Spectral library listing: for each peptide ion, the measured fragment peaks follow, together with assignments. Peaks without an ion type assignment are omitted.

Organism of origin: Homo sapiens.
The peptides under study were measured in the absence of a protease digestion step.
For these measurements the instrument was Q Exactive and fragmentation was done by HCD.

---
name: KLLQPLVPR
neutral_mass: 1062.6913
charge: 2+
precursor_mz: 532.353
ms2:
- [175.119, 66, "y1"]
- [224.176, 44, "b2-H2O"]
- [242.150, 91, "internal LQ"]
- [242.186, 90, "b2"]
- [255.145, 168, "y2-NH3"]
- [272.172, 163, "y2"]
- [337.260, 50, "b3-H2O"]
- [355.270, 79, "b3"]
- [466.302, 70, "b4-NH3"]
- [483.328, 46, "b4"]
- [523.840, 94, "p-NH3++"]
- [581.377, 1000, "y5"]
- [692.410, 59, "y6-NH3"]
- [709.435, 315, "y6"]
- [822.519, 709, "y7"]
- [935.603, 383, "y8"]
Probability: 0.99

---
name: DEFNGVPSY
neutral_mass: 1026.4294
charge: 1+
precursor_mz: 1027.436
ms2:
- [120.081, 105, "F immonium"]
- [157.097, 78, "internal GV"]
- [172.072, 71, "internal NG"]
- [185.092, 302, "internal PS"]
- [245.077, 237, "b2"]
- [262.119, 100, "internal FN"]
- [269.113, 136, "y2"]
- [271.142, 99, "internal NGV"]
- [319.140, 177, "internal FNG"]
- [366.165, 1000, "y3"]
- [392.145, 134, "b3"]
- [506.188, 56, "b4"]
- [545.199, 98, "b5-H2O"]
- [546.183, 178, "b5-NH3"]
- [563.209, 649, "b5"]
- [634.283, 169, "a6"]
- [644.267, 92, "b6-H2O"]
- [645.251, 122, "b6-NH3"]
- [662.278, 119, "b6"]
Probability: 0.99

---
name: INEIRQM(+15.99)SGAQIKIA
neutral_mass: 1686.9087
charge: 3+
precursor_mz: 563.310
ms2:
- [200.139, 244, "a2"]
- [203.139, 318, "y2"]
- [211.108, 338, "b2-NH3"]
- [216.098, 265, "internal SGA"]
- [228.134, 856, "b2"]
- [242.186, 518, "internal IK"]
- [244.093, 236, "internal NE"]
- [331.234, 489, "y3"]
- [357.178, 344, "b3"]
- [609.833, 247, "y11++"]
- [622.803, 398, "b11++"]
- [666.374, 288, "y12++"]
- [730.896, 435, "y13++"]
- [734.889, 239, "b13-NH3++"]
- [743.396, 748, "b13++"]
- [755.921, 388, "y14-CH4SO++"]
- [787.920, 1000, "y14++"]
- [1180.602, 239, "b11-CH4SO"]
- [1244.603, 599, "b11"]
Probability: 0.99

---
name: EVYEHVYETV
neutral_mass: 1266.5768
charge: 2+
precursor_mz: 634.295
ms2:
- [136.075, 714, "Y immonium"]
- [201.123, 1000, "a2"]
- [211.108, 144, "b2-H2O"]
- [219.134, 867, "y2"]
- [229.118, 188, "b2"]
- [237.135, 104, "internal HV"]
- [293.113, 109, "internal YE"]
- [430.172, 211, "internal YEH"]
- [529.240, 335, "internal VYEH"]
- [630.288, 116, "a5"]
- [640.272, 449, "b5-H2O"]
- [658.282, 384, "b5"]
- [729.355, 123, "y6-H2O"]
- [739.340, 621, "b6-H2O"]
- [757.351, 402, "b6"]
- [902.403, 397, "b7-H2O"]
- [920.414, 274, "b7"]
- [1021.459, 151, "y8-H2O"]
- [1031.446, 476, "b8-H2O"]
- [1039.472, 152, "y8"]
- [1049.456, 408, "b8"]
- [1132.494, 176, "b9-H2O"]
- [1150.500, 82, "b9"]
Probability: 0.99